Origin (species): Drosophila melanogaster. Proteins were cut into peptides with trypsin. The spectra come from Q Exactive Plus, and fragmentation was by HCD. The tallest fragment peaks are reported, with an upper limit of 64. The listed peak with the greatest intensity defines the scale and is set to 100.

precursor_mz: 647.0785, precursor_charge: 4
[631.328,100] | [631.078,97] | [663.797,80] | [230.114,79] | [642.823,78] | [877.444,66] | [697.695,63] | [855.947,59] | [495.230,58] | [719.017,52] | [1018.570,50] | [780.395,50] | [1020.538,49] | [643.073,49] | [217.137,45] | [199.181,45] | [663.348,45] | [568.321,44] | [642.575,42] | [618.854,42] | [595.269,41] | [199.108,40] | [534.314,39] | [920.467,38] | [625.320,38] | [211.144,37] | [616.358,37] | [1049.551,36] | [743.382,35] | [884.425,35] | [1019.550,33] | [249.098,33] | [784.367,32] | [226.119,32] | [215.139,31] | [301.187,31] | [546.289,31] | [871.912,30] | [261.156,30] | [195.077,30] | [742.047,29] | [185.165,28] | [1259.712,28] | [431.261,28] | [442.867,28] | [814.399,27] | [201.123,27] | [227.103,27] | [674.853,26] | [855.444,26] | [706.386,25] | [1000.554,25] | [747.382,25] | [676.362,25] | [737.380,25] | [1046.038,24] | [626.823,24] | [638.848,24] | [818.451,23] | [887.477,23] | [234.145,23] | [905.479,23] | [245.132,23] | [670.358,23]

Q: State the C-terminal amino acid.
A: Residue: lysine (K).

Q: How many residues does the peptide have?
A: 23 residues long.

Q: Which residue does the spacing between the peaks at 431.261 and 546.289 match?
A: The interval measures 115.028 and matches aspartate (D), residue mass 115.027.

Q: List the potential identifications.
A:
1) TQQHPLISLLQHSSANM(+15.99)HDVANK: 0.99

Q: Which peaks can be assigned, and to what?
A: {"precursor-CH4SO 4+ isotope": 631.328, "precursor-CH4SO 4+": 631.078, "y12 2+": 663.797, "b2": 230.114, "precursor-NH3 4+": 642.823, "y19 3+": 697.695, "b4": 495.230, "b19 3+": 719.017, "b9": 1018.570, "precursor-NH3 4+ isotope": 643.073, "precursor-H2O 4+": 642.575, "y11 2+": 595.269, "y20 3+": 743.382, "y16 2+": 884.425, "y14 2+": 784.367, "y5": 546.289, "y2": 261.156, "b11": 1259.712, "y4": 431.261, "y12 3+": 442.867, "b9-H2O": 1000.554, "y19 2+": 1046.038, "b7": 818.451, "b8-H2O": 887.477, "b8": 905.479}

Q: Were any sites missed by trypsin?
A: None were missed.

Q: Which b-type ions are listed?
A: b2, b4, b7, b8, b9, b11 and b19.